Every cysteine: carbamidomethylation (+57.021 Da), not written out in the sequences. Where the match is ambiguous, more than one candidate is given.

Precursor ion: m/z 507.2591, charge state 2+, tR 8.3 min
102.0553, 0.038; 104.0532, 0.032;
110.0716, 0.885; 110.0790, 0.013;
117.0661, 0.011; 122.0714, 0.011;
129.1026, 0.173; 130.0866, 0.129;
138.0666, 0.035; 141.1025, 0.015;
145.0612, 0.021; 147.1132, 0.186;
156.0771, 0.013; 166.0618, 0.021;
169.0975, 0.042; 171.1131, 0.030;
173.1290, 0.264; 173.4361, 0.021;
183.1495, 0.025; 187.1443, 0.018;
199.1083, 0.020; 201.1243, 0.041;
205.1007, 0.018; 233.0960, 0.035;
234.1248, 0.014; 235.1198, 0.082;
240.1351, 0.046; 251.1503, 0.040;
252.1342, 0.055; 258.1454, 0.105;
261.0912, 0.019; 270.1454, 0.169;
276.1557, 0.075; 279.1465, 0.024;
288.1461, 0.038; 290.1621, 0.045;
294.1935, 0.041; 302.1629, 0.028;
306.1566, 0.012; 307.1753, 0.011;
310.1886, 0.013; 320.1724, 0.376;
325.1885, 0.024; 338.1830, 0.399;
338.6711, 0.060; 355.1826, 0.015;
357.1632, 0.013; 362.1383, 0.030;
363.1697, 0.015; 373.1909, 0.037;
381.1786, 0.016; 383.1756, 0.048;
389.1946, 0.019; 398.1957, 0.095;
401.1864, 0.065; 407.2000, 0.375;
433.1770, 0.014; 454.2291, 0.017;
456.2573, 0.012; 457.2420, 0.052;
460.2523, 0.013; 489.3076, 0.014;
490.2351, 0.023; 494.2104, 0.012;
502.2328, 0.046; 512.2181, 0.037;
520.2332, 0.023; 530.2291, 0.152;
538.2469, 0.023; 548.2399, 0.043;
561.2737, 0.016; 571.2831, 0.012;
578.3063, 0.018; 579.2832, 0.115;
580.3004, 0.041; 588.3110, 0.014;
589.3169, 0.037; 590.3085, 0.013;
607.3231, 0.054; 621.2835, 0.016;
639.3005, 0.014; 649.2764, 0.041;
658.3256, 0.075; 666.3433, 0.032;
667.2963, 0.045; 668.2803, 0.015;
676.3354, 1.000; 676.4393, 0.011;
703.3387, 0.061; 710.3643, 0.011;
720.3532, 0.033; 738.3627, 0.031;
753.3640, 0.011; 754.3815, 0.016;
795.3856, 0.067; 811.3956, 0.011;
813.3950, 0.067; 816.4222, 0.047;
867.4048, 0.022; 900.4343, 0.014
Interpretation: SLHPATMEK - very high
Modifications: none; Elemental formula: C43H72N12O14S; Error: +2.4 ppm; Bond coverage: 6 of 8; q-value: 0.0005; Measured neutral mass: 1012.504 Da; Peptide ends: one end was not made by the enzyme
Peaks accounted for:
ion	m/z
y6	676.3354
immonium H	110.0716
b3	338.1830
b3-H2O	320.1724
y3	407.2000
a2	173.1290
y1	147.1132
y1-H2O	129.1026
int. PAT	270.1454
int. PATME	530.2291
y1-NH3	130.0866
y5	579.2832
y2-H2O	258.1454
y7-H2O(2+)	398.1957
int. HP	235.1198
y2	276.1557
y6-H2O	658.3256
y7-H2O	795.3856
y7	813.3950
int. PATM	401.1864
y6(2+)	338.6711
int. PAT-H2O	252.1342
b6	607.3231
int. PA	169.0975
b2	201.1243
int. LH	251.1503
immonium E	102.0553
b6-H2O	589.3169
int. TM	233.0960
b7-H2O	720.3532
immonium M	104.0532
b7	738.3627
int. TME	362.1383
y4-H2O	490.2351
b8	867.4048
int. ME	261.0912
int. TM-CO	205.1007
y5-H2O	561.2737
int. PA-CO	141.1025
int. ATME	433.1770
a3	310.1886
int. HPA	306.1566
a7	710.3643

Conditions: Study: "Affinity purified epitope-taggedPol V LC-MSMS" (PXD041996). In terms of species, the sample is from Arabidopsis thaliana. Conditions of this sample: strain: T87 cell line; material: cultured cells; genotype: stably expressing 3xFLAG-10xHis-NRPE1 and GFP; extract: anti-FLAG affinity purified Pol V complex; medium: JPL3 medium. Proteins were cut into peptides with trypsin. Fragment spectra were generated by HCD and measured on Q Exactive.